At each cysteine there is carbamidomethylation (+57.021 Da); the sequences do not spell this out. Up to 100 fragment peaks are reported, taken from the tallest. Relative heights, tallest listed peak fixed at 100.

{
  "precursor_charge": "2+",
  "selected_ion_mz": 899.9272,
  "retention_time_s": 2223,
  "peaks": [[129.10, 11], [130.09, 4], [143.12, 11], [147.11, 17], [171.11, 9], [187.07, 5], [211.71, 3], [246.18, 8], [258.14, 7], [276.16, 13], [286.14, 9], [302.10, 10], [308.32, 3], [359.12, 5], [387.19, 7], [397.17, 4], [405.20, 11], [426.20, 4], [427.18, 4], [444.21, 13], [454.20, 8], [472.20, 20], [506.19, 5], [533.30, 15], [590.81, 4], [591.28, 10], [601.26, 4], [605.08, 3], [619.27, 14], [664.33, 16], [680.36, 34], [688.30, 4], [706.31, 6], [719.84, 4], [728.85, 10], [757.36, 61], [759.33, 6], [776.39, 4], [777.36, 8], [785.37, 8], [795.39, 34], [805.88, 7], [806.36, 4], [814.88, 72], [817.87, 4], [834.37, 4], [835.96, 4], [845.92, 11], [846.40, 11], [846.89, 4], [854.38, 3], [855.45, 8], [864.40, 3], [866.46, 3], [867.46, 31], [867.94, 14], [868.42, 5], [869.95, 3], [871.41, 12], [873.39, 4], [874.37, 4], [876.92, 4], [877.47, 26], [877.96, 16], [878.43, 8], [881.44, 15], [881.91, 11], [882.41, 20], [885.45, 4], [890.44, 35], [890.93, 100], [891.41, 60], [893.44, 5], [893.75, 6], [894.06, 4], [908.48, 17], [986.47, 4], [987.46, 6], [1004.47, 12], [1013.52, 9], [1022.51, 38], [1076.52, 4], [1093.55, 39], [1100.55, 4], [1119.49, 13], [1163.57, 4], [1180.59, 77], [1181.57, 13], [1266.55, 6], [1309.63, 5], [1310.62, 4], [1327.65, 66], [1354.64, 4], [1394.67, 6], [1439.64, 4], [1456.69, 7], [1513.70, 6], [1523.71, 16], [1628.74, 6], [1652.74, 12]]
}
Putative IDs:
* GLDGEFSANIDFKEEK	0.99
Mods: none; Chemical formula: C79H119N19O29; Matched intensity: 73%; Observed mass: 1797.840 Da
Explained peaks: {"129.10": "y1-H2O", "130.09": "y1-NH3", "143.12": "a2", "147.11": "y1", "171.11": "b2", "187.07": "GE internal", "258.14": "a3", "276.16": "y2", "286.14": "b3", "302.10": "DGE internal", "387.19": "y3-H2O", "405.20": "y3", "444.21": "a5", "454.20": "b5-H2O", "472.20": "b5", "533.30": "y4", "590.81": "y10++", "591.28": "a6", "601.26": "b6-H2O", "619.27": "b6", "664.33": "y11++", "680.36": "y5", "688.30": "b7-H2O", "706.31": "b7", "719.84": "y12-H2O++", "728.85": "y12++", "757.36": "y13++", "759.33": "b8-H2O", "795.39": "y6", "805.88": "y14-H2O++", "806.36": "y14-NH3++", "814.88": "y14++", "817.87": "b15-H2O++", "871.41": "y15++", "890.93": "prec-H2O++", "891.41": "prec-NH3++", "908.48": "y7", "986.47": "b10-H2O", "987.46": "b10-NH3", "1004.47": "b10", "1022.51": "y8", "1076.52": "y9-NH3", "1093.55": "y9", "1119.49": "b11", "1163.57": "y10-NH3", "1180.59": "y10", "1266.55": "b12", "1309.63": "y11-H2O", "1310.62": "y11-NH3", "1327.65": "y11", "1394.67": "b13", "1456.69": "y12", "1513.70": "y13", "1523.71": "b14", "1628.74": "y14", "1652.74": "b15"}

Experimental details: Sample conditions: run type: standard. Frag. method: HCD. The sample consists of synthetic peptides.